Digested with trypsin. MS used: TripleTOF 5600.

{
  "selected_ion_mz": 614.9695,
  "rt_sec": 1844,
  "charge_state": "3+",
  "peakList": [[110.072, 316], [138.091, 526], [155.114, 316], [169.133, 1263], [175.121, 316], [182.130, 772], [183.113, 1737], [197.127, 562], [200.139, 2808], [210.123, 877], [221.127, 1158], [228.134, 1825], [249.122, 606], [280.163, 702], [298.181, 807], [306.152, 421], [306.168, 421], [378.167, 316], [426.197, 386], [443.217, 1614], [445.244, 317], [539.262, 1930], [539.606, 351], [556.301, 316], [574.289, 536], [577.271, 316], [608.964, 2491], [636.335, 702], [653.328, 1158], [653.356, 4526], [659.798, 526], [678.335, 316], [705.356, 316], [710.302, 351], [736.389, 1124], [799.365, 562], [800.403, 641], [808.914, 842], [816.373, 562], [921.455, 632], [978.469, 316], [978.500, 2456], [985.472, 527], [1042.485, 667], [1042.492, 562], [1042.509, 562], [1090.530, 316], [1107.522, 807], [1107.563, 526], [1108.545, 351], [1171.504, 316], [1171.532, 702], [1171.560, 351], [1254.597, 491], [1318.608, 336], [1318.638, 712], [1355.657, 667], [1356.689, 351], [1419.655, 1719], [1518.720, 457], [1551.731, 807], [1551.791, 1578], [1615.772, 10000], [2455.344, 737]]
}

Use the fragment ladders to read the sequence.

The 3+ precursor ion, m/z 614.9695, has neutral mass 1841.887 Da.

y series from the C-terminal end, starting value H2O + H+ (19.018):
y1 175.121: +156.103 = R
y3 443.217: +268.096 = a gap that could be H + M
y4 556.301: +113.084 = L/I
y5 653.356: +97.055 = P
y6 800.403: +147.047 = M(+15.99)
y8 985.472: +185.069 = a gap that could be A + N, or G + Q
y9 1042.492: +57.020 = G
y10 1171.532: +129.040 = E
y11 1318.608: +147.076 = F
y12 1419.655: +101.047 = T
y13 1518.720: +99.065 = V
y14 1615.772: +97.052 = P
Gap from the last y ion to MH+: 227.12 = a gap that could be A + R, or L/I + N, or Q + V

Combined: [227.12]PVTFEG[185.069]M(+15.99)PL[268.096]R. These steps give only the mass of each gap. Mass does not tell L from I, so L stands for either.

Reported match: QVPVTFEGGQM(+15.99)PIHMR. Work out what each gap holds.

Gap 227.12 -> QV (227.127)
Gap 185.069 -> GQ (185.080)
Gap 268.096 -> HM (268.099)
The whole peptide comes to 1841.892 Da, against 1841.887 measured.

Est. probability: 99%
Assigned peaks: 110.072 = Imm-H, 169.133 = internal-VP-CO, 175.121 = y1, 197.127 = internal-VP, 200.139 = a2, 210.123 = b2-H2O, 221.127 = internal-TF-CO, 228.134 = b2, 249.122 = internal-TF, 378.167 = internal-TFE, 426.197 = y3-NH3, 443.217 = y3, 445.244 = internal-PVTF, 539.262 = y14+++, 556.301 = y4, 574.289 = internal-PVTFE, 577.271 = y10-H2O++, 608.964 = p-H2O+++, 636.335 = y5-NH3, 653.356 = y5, 659.798 = y11++, 736.389 = y6-CH4SO, 800.403 = y6, 978.500 = y9-CH4SO, 985.472 = y8, 1042.492 = y9, 1171.532 = y10, 1254.597 = y11-CH4SO, 1318.608 = y11, 1355.657 = y12-CH4SO, 1419.655 = y12, 1518.720 = y13, 1615.772 = y14